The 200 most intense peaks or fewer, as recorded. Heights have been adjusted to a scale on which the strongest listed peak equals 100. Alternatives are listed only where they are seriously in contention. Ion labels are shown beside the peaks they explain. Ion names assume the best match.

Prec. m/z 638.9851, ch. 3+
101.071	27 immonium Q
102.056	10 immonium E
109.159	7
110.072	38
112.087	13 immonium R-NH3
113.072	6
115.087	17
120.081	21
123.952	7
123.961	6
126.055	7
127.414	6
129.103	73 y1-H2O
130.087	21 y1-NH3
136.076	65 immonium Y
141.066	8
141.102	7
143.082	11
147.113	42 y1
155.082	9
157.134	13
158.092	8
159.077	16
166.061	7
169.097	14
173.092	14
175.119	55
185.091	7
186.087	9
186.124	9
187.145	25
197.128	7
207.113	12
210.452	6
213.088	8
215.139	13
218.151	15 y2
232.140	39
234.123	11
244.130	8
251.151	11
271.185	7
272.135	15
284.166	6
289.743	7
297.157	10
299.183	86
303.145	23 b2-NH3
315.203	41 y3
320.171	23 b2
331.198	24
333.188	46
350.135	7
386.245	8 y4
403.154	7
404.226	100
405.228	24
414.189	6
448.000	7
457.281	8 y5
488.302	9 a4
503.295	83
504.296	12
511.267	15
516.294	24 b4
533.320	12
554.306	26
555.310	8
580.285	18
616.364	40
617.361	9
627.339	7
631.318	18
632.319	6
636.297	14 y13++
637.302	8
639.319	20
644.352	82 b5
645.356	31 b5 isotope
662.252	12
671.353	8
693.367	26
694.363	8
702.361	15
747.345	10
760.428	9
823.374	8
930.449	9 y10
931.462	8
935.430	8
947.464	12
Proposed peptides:
#1 YRPVQPPM(+15.99)SDEAAAAPAK [near certain]
Mods: oxidation on M8
Theoretical neutral mass: 1913.9305 Da
Share of listed intensity explained: 31%
Bonds covered: 9 of 17
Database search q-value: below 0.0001
From protein: ATP-dependent helicase HrpA (hrpA, A0ABR4RHG0)
Residues: 221-238
Protein's organism: Bordetella bronchiseptica

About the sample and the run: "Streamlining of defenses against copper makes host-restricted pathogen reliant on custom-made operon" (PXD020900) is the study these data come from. This one is from Bordetella bronchiseptica. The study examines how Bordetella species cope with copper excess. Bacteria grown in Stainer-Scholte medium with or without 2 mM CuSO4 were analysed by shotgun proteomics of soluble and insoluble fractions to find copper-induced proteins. Experimental condition: material: cells; medium: Stainer-Scholte medium. Digestion enzyme: trypsin. The spectra were recorded on Q Exactive.